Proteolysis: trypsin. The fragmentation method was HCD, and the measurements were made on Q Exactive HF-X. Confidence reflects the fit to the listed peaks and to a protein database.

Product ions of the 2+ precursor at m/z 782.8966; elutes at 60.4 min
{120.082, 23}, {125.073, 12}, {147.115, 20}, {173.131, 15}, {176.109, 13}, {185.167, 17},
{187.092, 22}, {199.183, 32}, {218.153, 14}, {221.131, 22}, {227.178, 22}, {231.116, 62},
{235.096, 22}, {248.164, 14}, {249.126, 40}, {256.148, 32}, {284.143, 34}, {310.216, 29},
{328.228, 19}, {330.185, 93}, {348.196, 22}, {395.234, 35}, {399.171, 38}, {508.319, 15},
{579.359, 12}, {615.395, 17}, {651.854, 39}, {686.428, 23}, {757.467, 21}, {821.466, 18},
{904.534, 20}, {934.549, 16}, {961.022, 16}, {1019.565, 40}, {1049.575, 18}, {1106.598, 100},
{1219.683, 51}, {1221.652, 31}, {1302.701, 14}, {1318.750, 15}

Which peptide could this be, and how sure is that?
MMPWDFAAGQVLAK
Probability correct: 99%

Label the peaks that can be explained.
120.082: imm F
147.115: y(1)
218.153: y(2)
235.096: a(2)
399.171: int(PWD)
615.395: y(6)
651.854: y(12)(2+)
686.428: y(7)
757.467: y(8)
904.534: y(9)
1019.565: y(10)
1302.701: y(12)